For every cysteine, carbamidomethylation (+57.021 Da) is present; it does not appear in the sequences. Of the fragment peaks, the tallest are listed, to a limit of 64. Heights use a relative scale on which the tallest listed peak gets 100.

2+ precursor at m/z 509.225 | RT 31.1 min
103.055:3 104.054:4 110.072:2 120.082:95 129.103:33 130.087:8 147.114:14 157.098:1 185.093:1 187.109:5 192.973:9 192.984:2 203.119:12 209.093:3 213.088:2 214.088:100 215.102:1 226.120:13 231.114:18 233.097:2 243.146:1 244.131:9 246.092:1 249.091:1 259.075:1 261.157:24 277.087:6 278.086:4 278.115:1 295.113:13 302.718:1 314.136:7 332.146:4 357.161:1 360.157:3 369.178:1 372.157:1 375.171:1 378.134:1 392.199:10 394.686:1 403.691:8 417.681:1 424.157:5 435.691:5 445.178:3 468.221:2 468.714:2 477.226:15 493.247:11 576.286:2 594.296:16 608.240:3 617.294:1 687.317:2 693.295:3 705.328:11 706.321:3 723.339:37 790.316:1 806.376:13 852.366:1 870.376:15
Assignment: FM(ox)ETTMNK, very strong
Modified residues: oxidation on M2
Chemical formula: C42H68N10O15S2
Theoretical neutral mass: 1016.4307 Da
Intensity explained: 69%
Bonds covered: 7 of 7
Protein match: Guanylate-binding protein 6 (GBP6, Q6ZN66)
Protein positions: 383-390
Peak labels: {"104.054": "imm M", "120.082": "imm F", "129.103": "y1-H2O", "130.087": "y1-NH3", "147.114": "y1", "231.114": "b2-CH4SO", "233.097": "int TM", "243.146": "y2-H2O", "244.131": "y2-NH3", "246.092": "int MN", "249.091": "int M(ox)E-CO", "259.075": "int M(ox)E-H2O", "261.157": "y2", "277.087": "int M(ox)E", "295.113": "b2", "314.136": "int ETT-H2O", "332.146": "int ETT", "360.157": "b3-CH4SO", "375.171": "y3-NH3", "378.134": "int M(ox)ET", "392.199": "y3", "403.691": "y7-CH4SO++", "424.157": "b3", "435.691": "y7++", "477.226": "parent-CH4SO++", "493.247": "y4", "576.286": "y5-H2O", "594.296": "y5", "608.240": "b5-H2O", "693.295": "b6-CH4SO", "705.328": "y6-H2O", "723.339": "y6", "806.376": "y7-CH4SO", "852.366": "y7-H2O", "870.376": "y7"}

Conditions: The sample material stems from Homo sapiens. Recorded for this sample: material: saliva; clinical group: healthy. Protease for the digest: trypsin. Fragment ions were generated by HCD.